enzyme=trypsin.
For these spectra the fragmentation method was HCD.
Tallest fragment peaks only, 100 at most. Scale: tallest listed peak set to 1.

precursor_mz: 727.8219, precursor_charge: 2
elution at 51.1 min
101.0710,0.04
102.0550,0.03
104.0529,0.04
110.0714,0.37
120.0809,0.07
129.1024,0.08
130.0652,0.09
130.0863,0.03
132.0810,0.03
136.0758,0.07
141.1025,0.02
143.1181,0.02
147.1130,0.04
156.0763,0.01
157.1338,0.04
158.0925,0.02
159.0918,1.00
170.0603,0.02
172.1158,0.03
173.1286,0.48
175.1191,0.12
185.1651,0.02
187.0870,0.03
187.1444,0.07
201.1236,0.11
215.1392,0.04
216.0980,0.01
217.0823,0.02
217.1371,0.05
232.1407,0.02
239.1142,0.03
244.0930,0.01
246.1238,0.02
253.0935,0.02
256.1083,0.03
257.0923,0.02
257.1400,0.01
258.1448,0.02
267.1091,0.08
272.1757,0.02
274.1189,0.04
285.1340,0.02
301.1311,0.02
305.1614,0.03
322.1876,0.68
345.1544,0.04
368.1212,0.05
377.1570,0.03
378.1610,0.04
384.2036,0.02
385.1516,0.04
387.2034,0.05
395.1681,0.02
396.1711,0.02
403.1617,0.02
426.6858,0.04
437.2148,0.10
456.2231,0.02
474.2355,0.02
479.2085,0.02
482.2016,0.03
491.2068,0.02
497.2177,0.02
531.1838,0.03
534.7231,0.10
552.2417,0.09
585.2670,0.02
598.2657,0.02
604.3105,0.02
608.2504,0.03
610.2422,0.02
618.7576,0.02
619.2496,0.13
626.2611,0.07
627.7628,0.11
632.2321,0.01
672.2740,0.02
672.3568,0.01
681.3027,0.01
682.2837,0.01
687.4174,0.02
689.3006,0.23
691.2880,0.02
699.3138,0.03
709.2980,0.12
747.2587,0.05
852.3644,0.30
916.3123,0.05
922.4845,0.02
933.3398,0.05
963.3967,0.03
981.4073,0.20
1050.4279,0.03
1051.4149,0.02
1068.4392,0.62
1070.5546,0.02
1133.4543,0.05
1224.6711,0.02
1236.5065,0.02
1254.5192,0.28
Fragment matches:
| m/z | ion |
|---|---|
| 175.1191 | y1+ +R |
| 322.1876 | y2+ +F |
| 437.2148 | y3+ +D |
| 552.2417 | y4+ +D |
| 689.3006 | y5+ +H |
| 345.1544 | y5++ |
| 852.3644 | y6+ +Y |
| 426.6858 | y6++ |
| 981.4073 | y7+ +E |
| 491.2068 | y7++ |
| 1068.4392 | y8+ +S |
| 534.7231 | y8++ |
| 1254.5192 | y9+ +W |
| 627.7628 | y9++ |
| 201.1236 | b2+ +SL |
| 387.2034 | b3+ +W |
| 474.2355 | b4+ +S |
| 1133.4543 | b9+ |
| 158.0925 | y1-NH3+ |
| 305.1614 | y2-NH3+ |
| 672.2740 | y5-NH3+ |
| 963.3967 | y7-H2O+ |
| 482.2016 | y7-H2O++ |
| 1050.4279 | y8-H2O+ |
| 1051.4149 | y8-NH3+ |
| 1236.5065 | y9-H2O+ |
| 618.7576 | y9-H2O++ |
| 619.2496 | y9-NH3++ |
| 456.2231 | b4-H2O+ |
| 585.2670 | b5-H2O+ |
| 173.1286 | a2+ |
| 217.0823 | int SE |
| 246.1238 | int WS-CO |
| 253.0935 | int HD |
| 256.1083 | int WS-H2O |
| 274.1189 | int WS |
| 301.1311 | int YH |
| 368.1212 | int HDD |
| 385.1516 | int WSE-H2O |
| 403.1617 | int WSE |
| 531.1838 | int YHDD |
| 102.0550 | imm E |
| 110.0714 | imm H |
| 120.0809 | imm F |
| 136.0758 | imm Y |
| 159.0918 | imm W |
Candidate sequences:
* SLWSEYHDDFR (confidence 0.99)
Bonds covered: 9 of 10 | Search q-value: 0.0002 | Measured neutral mass: 1453.629 Da | Peptide ends: one end was not made by the enzyme